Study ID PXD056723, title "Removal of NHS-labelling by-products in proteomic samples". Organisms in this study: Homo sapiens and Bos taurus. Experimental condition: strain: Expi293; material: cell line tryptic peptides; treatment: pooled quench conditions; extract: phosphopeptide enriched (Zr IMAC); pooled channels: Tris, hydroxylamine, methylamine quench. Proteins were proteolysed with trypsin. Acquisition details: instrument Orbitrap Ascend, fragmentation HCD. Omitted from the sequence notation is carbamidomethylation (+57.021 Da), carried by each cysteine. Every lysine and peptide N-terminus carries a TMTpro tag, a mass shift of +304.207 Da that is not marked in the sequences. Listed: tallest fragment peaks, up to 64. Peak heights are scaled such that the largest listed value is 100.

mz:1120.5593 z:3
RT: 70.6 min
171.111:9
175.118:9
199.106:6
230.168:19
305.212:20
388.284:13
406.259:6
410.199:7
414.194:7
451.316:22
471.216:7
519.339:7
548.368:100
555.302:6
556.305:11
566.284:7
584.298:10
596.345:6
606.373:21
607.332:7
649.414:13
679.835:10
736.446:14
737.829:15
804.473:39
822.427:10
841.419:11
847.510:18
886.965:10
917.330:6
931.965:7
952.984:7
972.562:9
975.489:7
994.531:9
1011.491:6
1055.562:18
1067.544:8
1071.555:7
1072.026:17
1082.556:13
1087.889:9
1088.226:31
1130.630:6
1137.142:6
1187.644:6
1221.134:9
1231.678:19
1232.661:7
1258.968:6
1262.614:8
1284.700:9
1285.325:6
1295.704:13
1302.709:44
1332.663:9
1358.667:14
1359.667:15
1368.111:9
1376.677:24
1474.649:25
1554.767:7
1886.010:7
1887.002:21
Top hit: TLSPTPASATAPTSQGIPTS[Phospho]DEESTPK, 75% or TLSPTPASATAPTSQGIPT[Phospho]SDEESTPK, 20%
Source protein: Inner centromere protein (INCENP, Q9NQS7)
Taxon: Homo sapiens
Assignments (top candidate):
171.111:9 (int. GI)
175.118:9 (unknown)
199.106:6 (int. PT)
230.168:19 (unknown)
305.212:20 (intact tag)
388.284:13 (unknown)
406.259:6 (b1)
410.199:7 (unknown)
414.194:7 (int. PTSQ)
451.316:22 (y1)
471.216:7 (int. PTSQG)
519.339:7 (b2)
548.368:100 (y2)
555.302:6 (unknown)
556.305:11 (unknown)
566.284:7 (unknown)
584.298:10 (int. PTSQGI)
596.345:6 (unknown)
606.373:21 (b3)
607.332:7 (unknown)
649.414:13 (y3)
679.835:10 (unknown)
736.446:14 (y4)
737.829:15 (y10 2+)
804.473:39 (b5)
822.427:10 (unknown)
841.419:11 (unknown)
847.510:18 (unknown)
886.965:10 (unknown)
917.330:6 (unknown)
931.965:7 (y15-H3PO4 2+)
952.984:7 (unknown)
972.562:9 (b7)
975.489:7 (unknown)
994.531:9 (y6)
1011.491:6 (unknown)
1055.562:18 (unknown)
1067.544:8 (unknown)
1071.555:7 (unknown)
1072.026:17 (unknown)
1082.556:13 (unknown)
1087.889:9 (precursor-H3PO4 3+)
1088.226:31 (precursor-H3PO4 3+ isotope)
1130.630:6 (b9)
1137.142:6 (unknown)
1187.644:6 (unknown)
1221.134:9 (unknown)
1231.678:19 (b10)
1232.661:7 (unknown)
1258.968:6 (unknown)
1262.614:8 (unknown)
1284.700:9 (b11-H2O)
1285.325:6 (unknown)
1295.704:13 (unknown)
1302.709:44 (b11)
1332.663:9 (unknown)
1358.667:14 (unknown)
1359.667:15 (unknown)
1368.111:9 (unknown)
1376.677:24 (y10-H3PO4)
1474.649:25 (y10)
1554.767:7 (unknown)
1886.010:7 (b17)
1887.002:21 (unknown)